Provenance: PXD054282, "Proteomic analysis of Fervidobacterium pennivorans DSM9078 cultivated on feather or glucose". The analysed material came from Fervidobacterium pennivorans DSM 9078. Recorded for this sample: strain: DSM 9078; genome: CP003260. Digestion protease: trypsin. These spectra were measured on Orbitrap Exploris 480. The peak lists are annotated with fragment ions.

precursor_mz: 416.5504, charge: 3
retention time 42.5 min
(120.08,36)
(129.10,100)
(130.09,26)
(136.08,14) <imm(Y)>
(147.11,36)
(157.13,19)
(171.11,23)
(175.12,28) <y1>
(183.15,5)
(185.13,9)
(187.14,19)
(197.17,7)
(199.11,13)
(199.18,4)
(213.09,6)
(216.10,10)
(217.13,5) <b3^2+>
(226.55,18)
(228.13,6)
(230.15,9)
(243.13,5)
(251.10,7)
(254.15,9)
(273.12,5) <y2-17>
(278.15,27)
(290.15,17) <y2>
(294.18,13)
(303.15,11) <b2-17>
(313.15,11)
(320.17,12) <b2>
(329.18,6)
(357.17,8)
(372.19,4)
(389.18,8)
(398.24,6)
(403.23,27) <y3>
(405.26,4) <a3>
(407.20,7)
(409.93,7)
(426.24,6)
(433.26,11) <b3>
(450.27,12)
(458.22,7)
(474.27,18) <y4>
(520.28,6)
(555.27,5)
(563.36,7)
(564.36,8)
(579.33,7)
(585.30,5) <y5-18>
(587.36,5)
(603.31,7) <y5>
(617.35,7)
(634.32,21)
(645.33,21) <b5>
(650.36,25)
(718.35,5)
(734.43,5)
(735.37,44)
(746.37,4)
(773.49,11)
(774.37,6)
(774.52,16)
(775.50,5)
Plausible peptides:
- YRLPDEALDR, probability 0.99
PTMs: none | Calculated mass: 1246.6306 Da | Precursor mass error: -1.0 ppm | Matched intensity: 21% | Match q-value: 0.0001 | Taxon: Fervidobacterium pennivorans | Order not fixed by the main ion series: Y1-R2, P4-D5